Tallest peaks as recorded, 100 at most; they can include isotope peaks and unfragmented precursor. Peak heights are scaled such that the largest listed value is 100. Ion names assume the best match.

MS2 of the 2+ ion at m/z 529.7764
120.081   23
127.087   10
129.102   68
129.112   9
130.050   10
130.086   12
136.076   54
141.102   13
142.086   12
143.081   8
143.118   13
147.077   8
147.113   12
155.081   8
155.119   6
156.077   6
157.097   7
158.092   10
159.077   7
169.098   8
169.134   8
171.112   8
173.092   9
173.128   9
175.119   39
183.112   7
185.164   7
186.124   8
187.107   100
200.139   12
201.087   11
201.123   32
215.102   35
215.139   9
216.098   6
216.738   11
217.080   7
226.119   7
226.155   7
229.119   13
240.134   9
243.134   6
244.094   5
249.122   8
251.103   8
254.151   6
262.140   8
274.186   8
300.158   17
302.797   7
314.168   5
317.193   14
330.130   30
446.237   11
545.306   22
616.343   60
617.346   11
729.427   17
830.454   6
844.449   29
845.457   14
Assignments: 129.11 is imm. R, 143.08 is internal AA, 143.12 is internal AV-CO, 158.09 is y(1)-NH3, 171.11 is internal AV, 173.09 is internal EA-CO, 175.12 is y(1), 187.11 is a(2), 201.09 is internal EA, 201.12 is internal DI-CO, 215.10 is b(2), 229.12 is internal DI, 300.16 is y(6)-NH3 2+, 317.19 is y(3), 330.13 is b(3), 446.24 is y(4), 545.31 is y(5), 616.34 is y(6), 617.35 is y(6) iso1, 729.43 is y(7), 844.45 is y(8), 845.46 is y(8) iso1
First choice: DVDIAVEAAR
Confidence: 99%
Also possible: -
Modified residues: none | Formula: C44H75N13O17 | Monoisotopic mass: 1057.5404 Da | Precursor error: -2.0 ppm | Matched intensity: 54% | Bonds covered: 7 of 9 | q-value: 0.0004

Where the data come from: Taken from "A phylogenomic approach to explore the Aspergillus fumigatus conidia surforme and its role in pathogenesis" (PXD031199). The peptides result from digestion with trypsin. Instrument: Q Exactive HF.